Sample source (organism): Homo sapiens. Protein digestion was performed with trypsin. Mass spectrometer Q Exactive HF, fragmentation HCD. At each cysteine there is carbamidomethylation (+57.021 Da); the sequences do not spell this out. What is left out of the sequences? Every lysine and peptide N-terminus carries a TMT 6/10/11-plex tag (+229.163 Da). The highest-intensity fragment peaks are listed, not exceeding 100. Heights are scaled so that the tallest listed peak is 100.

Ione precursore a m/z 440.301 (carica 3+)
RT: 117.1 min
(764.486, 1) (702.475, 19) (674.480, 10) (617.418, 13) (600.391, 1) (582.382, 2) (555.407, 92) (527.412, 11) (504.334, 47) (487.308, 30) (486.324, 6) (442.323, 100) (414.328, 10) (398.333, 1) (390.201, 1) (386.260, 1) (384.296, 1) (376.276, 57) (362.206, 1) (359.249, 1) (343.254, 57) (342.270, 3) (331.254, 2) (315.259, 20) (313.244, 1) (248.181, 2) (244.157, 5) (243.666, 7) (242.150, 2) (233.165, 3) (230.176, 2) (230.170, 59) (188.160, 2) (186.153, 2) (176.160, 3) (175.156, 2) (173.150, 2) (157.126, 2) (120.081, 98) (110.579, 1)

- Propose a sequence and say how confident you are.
  IVLFLQK
Confidence: 99%

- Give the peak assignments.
  m/z 120.081: immonium F
m/z 230.170: whole tag
m/z 242.150: int(LQ)
m/z 244.157: y2-NH3(2+)
m/z 315.259: a1
m/z 343.254: b1
m/z 359.249: y1-NH3
m/z 376.276: y1
m/z 414.328: a2
m/z 442.323: b2
m/z 486.324: y2-H2O
m/z 487.308: y2-NH3
m/z 504.334: y2
m/z 527.412: a3
m/z 555.407: b3
m/z 600.391: y3-NH3
m/z 617.418: y3
m/z 674.480: a4
m/z 702.475: b4
m/z 764.486: y4

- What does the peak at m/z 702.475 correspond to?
  m/z 702.475, ion b4, the first 4 residues (IVLF), charge 1+.